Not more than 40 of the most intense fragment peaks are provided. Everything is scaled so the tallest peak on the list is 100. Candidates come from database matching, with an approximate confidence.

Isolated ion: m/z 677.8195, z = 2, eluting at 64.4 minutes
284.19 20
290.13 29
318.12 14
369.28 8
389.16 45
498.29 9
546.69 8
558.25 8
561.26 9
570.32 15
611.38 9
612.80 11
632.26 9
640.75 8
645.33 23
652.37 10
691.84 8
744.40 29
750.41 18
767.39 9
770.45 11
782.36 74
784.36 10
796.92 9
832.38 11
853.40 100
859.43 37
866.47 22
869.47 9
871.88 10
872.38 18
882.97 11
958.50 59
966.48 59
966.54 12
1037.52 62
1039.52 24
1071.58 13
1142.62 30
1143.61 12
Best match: MWAIAC[+57.0215]FATQR (confidence 0.90)
Mods: carbamidomethylation on C6; Formula: C60H91N17O15S2; Precursor mass error: -5.7 ppm; Matched intensity: 41%; Bond coverage: 4 of 10; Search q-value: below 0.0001; Protein: Protein argonaute-3 (AGO3, Q9H9G7); Residues: 451-461; Taxon: Homo sapiens; Order taken from the database: M1-W2, C6-R11
Peaks accounted for:
284.19 20 unknown
290.13 29 a_2+
318.12 14 unknown
369.28 8 unknown
389.16 45 b_3+
498.29 9 unknown
546.69 8 unknown
558.25 8 unknown
561.26 9 unknown
570.32 15 unknown
611.38 9 unknown
612.80 11 unknown
632.26 9 unknown
640.75 8 unknown
645.33 23 unknown
652.37 10 unknown
691.84 8 unknown
744.40 29 unknown
750.41 18 unknown
767.39 9 unknown
770.45 11 unknown
782.36 74 y_6+
784.36 10 unknown
796.92 9 unknown
832.38 11 unknown
853.40 100 y_7+
859.43 37 unknown
866.47 22 unknown
869.47 9 unknown
871.88 10 unknown
872.38 18 unknown
882.97 11 unknown
958.50 59 unknown
966.48 59 y_8+
966.54 12 unknown
1037.52 62 y_9+
1039.52 24 unknown
1071.58 13 unknown
1142.62 30 unknown
1143.61 12 unknown
Likely also present: LVAIVDVIDQNR, 2+, precursor 677.88. Ions: 611.38 (b_6+); 645.33 (y_5+); 744.40 (y_6+); 859.43 (y_7+); 958.50 (y_8+); 1071.58 (y_9+)

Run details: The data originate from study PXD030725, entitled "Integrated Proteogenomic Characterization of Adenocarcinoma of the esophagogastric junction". The origin of the sample is Homo sapiens. Sample conditions: material: esophagogastric junction tissue. Enzyme: trypsin. Instrument | autoflex.